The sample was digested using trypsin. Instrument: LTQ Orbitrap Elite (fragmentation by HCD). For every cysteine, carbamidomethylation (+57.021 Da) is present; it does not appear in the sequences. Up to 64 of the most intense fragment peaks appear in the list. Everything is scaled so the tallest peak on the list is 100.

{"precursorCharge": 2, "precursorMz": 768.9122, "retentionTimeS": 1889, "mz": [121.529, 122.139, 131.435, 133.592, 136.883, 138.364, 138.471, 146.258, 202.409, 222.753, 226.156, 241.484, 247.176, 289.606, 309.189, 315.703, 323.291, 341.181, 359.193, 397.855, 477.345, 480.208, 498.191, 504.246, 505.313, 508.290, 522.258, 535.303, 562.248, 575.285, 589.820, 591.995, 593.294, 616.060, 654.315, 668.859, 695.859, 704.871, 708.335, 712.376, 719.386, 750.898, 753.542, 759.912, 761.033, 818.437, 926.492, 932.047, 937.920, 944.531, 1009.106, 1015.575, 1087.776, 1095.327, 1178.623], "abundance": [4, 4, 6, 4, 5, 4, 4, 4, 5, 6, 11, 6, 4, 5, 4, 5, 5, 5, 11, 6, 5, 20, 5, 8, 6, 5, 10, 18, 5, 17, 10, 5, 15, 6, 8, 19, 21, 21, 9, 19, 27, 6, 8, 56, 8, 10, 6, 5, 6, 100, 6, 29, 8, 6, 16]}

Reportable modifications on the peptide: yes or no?
Negative.

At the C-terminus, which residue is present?
Residue: lysine (K).

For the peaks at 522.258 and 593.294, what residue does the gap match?
It works out to 71.036, which fits alanine (A) (residue mass 71.037).

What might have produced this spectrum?
LSGTYAPKPSPGPHK
How sure: confident

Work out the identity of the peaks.
int. PK	226.156
b(4)-H2O	341.181
b(4)	359.193
b(5)-H2O	504.246
y(10)^2+	508.290
b(5)	522.258
y(5)	535.303
b(6)-H2O	575.285
y(11)^2+	589.820
b(6)	593.294
y(13)^2+	668.859
b(14)^2+	695.859
y(14)^2+	712.376
y(7)	719.386
prec-H2O^2+	759.912
b(8)	818.437
y(9)	944.531
y(10)	1015.575
y(11)	1178.623